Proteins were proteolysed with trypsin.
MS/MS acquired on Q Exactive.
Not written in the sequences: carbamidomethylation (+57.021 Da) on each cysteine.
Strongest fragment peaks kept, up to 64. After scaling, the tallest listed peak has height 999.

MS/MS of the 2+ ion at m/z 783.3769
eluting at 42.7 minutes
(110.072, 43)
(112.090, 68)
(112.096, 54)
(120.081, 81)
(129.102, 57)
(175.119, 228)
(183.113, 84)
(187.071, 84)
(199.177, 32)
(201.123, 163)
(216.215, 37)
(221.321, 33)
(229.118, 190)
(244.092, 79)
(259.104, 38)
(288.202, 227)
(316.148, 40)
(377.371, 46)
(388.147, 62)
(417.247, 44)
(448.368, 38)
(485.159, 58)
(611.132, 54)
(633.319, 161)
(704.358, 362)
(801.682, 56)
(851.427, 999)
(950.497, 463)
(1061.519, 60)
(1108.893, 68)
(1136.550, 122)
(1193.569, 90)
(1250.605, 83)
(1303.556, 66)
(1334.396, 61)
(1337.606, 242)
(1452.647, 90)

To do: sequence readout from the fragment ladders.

The 2+ precursor ion, m/z 783.3769, has neutral mass 1564.739 Da.

y ladder from the C-terminus, baseline water + proton = 19.018:
y1 175.119: +156.101 = R
y2 288.202: +113.083 = L/I
y3 417.247: +129.045 = E
y5 633.319: +216.072 = a mass that would fit D + T, or E + S
y6 704.358: +71.039 = A
y7 851.427: +147.069 = F
y8 950.497: +99.070 = V
y10 1136.550: +186.053 = a mass that would fit A + D, or E + G
y11 1193.569: +57.019 = G
y12 1250.605: +57.036 = G
y14 1452.647: +202.042 = a mass that would fit D + S
End of the y ladder to MH+: 113.10 = L/I

b series read N-terminus first; origin at a proton (1.007):
b2 229.118: +228.111 = a mass that would fit D + L/I, or E + V, or M + P
b3 316.148: +87.030 = S

Across the two ladders, b 229.118 to the complement of y 1452.647: 115.01 = D

What the steps support is LDSGG[gap 186.053]VFA[gap 216.072]ELR; they leave the rest open. L = Leu or Ile.

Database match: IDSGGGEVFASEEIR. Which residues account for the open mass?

186.053 Da is GE, whose residues add up to 186.064.
216.072 Da is SE, whose residues add up to 216.075.
The peptide's calculated mass is 1564.737 Da.

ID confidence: 99%
Marked peaks: immonium F = 120.081, y1 = 175.119, internal GE = 187.071, a2 = 201.123, b2 = 229.118, internal GGE = 244.092, internal SGGG = 259.104, y2 = 288.202, b3 = 316.148, y3 = 417.247, y5 = 633.319, y6 = 704.358, y7 = 851.427, y8 = 950.497, y9-H2O = 1061.519, y10 = 1136.550, y11 = 1193.569, y12 = 1250.605, y14 = 1452.647